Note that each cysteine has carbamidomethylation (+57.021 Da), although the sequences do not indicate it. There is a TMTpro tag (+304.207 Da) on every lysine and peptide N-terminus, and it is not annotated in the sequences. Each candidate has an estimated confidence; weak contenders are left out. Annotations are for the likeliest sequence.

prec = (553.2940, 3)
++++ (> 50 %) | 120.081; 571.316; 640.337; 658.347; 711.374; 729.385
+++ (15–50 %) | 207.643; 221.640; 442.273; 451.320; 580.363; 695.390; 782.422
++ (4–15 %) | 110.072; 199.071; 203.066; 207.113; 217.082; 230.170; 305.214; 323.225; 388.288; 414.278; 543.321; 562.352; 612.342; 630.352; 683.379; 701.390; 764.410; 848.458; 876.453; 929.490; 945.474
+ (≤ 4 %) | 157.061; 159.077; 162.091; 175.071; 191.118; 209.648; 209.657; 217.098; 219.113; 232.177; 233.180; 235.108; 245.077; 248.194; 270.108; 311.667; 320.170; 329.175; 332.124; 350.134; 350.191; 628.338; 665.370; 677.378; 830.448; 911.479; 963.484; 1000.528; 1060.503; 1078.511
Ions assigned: 451.320 -> y1+ | 580.363 -> y2+ | 695.390 -> y3+ | 782.422 -> y4+ | 929.490 -> y5+ | 1000.528 -> y6+ | 442.273 -> b1+ | 221.640 -> b1++ | 571.316 -> b2+ | 658.347 -> b3+ | 729.385 -> b4+ | 876.453 -> b5+ | 963.484 -> b6+ | 1078.511 -> b7+ | 562.352 -> y2-H2O+ | 677.378 -> y3-H2O+ | 764.410 -> y4-H2O+ | 911.479 -> y5-H2O+ | 640.337 -> b3-H2O+ | 711.374 -> b4-H2O+ | 945.474 -> b6-H2O+ | 1060.503 -> b7-H2O+ | 414.278 -> a1+ | 543.321 -> a2+ | 630.352 -> a3+ | 701.390 -> a4+ | 848.458 -> a5+ | 159.077 -> internal SA | 175.071 -> internal SD-CO | 191.118 -> internal AF-CO | 199.071 -> internal ES-H2O | 203.066 -> internal SD | 207.113 -> internal FS-CO | 217.082 -> internal ES | 217.098 -> internal FS-H2O | 219.113 -> internal AF | 235.108 -> internal FS | 245.077 -> internal DE | 332.124 -> internal FSD-H2O | 350.134 -> internal FSD | 110.072 -> imm. H | 120.081 -> imm. F | 305.214 -> whole tag
Call: HESAFSDEK, 0.99
Chemical formula: C60[13C]14H114N14[15N]4O24 | Monoisotopic mass: 1656.8604 Da | Precursor mass error: -0.2 ppm | Bonds covered: 8 of 8 | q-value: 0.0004 | Neutral mass: 1656.860 Da | Order not fixed by the main ion series: none

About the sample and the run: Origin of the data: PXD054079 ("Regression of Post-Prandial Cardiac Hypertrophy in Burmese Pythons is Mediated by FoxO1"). The biological source of the sample is Python bivittatus. Experimental condition: material: heart ventricle tissue; mixed: pooled feeding timepoints (TMT multiplex). Peptides were generated by digestion with trypsin. What were the spectra measured on? Q Exactive HF-X. Charge deconvolution was applied to those fragments whose charge was readable.